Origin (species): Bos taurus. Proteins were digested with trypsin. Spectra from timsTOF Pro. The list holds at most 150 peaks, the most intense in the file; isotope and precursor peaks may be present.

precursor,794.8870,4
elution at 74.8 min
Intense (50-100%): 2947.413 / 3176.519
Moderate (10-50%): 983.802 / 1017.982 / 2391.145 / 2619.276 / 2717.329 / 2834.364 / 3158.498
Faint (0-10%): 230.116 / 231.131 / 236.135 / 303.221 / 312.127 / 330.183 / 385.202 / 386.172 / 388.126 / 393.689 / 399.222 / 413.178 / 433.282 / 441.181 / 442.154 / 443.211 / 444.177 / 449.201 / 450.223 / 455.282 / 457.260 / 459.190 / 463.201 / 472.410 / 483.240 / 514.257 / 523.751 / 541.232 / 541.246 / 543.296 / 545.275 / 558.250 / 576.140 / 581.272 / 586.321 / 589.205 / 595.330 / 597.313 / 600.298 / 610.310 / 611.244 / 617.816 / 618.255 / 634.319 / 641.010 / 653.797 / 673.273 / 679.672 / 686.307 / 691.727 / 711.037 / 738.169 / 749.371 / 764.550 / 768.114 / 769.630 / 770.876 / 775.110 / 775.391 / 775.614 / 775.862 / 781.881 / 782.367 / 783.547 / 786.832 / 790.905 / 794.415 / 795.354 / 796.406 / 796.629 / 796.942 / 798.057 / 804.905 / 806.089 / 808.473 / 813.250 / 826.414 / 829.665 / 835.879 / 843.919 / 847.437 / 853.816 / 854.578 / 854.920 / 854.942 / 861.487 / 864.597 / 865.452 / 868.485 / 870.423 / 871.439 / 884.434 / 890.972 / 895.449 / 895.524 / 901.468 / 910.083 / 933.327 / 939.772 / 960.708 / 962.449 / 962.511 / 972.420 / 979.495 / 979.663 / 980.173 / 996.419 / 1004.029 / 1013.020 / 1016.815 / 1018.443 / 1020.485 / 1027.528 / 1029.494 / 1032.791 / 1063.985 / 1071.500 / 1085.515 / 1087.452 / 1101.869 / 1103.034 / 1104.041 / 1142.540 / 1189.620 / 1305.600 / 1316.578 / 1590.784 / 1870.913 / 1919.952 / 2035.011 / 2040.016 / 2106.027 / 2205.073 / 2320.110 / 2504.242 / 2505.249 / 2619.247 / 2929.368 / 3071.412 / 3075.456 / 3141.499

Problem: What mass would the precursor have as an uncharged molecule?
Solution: Subtract 1.00728 from the m/z and multiply the result by 4: 3175.519 Da.

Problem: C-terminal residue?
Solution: Lysine, K.

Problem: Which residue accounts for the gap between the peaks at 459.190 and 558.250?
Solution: Delta = 99.060; match: valine (V) (residue mass 99.068).

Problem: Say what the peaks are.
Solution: y7 = 847.437, y8 +D = 962.449, y10 +VK = 1189.620, y14++ = 854.942, y16 +YY = 2035.011, y16++ = 1017.982, y17 +A = 2106.027, y18 +V = 2205.073, y18++ = 1103.034, y19 +D = 2320.110, y20 +A = 2391.145, y21 +I = 2504.242, y22 +D = 2619.247, y25 +NDV = 2947.413, y26 +Q = 3075.456, b2 +TQ = 230.116, b4 +ND = 459.190, b5 +V = 558.250, b6 +D = 673.273, b9 +IAD = 972.420, b10 +V = 1071.500, b11 +A = 1142.540, b12 +Y = 1305.600, y25-H2O = 2929.368, b4-H2O = 441.181, b4-NH3 = 442.154, b5-NH3 = 541.232, prec = 3176.519, int. VDIA = 399.222, int. DVDI = 443.211, int. DVAY = 449.201, y21 isotope = 2505.249

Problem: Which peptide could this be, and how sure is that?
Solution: TQNDVDIADVAYYFEKDVKDESLFHSK - very high

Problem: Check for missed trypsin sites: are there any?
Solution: 2 altogether: after K16 and K19.

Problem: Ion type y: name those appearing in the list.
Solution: y7, y8, y10, y14, y16, y17, y18, y19, y20, y21, y22, y25 and y26.